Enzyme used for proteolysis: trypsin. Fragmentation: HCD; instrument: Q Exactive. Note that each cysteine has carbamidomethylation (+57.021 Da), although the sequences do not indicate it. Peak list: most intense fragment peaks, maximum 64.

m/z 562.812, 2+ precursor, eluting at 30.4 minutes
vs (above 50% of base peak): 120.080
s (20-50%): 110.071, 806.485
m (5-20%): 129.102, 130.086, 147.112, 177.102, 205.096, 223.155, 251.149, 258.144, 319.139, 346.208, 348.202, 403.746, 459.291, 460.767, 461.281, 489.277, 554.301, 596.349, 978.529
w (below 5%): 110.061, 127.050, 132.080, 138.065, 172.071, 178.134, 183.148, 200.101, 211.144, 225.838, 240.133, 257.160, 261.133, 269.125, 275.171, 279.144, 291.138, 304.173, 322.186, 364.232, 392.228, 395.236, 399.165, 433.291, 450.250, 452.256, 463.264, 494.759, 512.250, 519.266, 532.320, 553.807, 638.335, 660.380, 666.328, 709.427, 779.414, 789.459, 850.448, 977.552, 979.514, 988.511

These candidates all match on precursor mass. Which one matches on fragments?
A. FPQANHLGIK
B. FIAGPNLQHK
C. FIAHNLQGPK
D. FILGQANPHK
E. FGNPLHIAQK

E, namely FGNPLHIAQK.

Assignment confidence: 99%
Fragment annotation:
110.07,imm. H
120.08,imm. F
129.10,y1-H2O
130.09,y1-NH3
147.11,y1
172.07,int. GN
177.10,a2
183.15,int. PL-CO
200.10,int. AQ
205.10,b2
211.14,int. PL
223.16,int. LH-CO
251.15,int. LH
257.16,y2-H2O
258.14,y2-NH3
269.13,int. GNP
275.17,y2
319.14,b3
322.19,int. HIA
346.21,y3
348.20,int. PLH
364.23,int. LHI
395.24,y7-NH3²⁺
399.17,b4-NH3
403.75,y7²⁺
452.26,y8-NH3²⁺
459.29,y4
460.77,y8²⁺
489.28,y9²⁺
512.25,b5-NH3
532.32,int. PLHIA
553.81,p-H2O²⁺
554.30,p-NH3²⁺
596.35,y5
638.34,a6
660.38,int. PLHIAQ
666.33,b6
709.43,y6
779.41,b7
789.46,y7-NH3
806.49,y7
850.45,b8
977.55,y9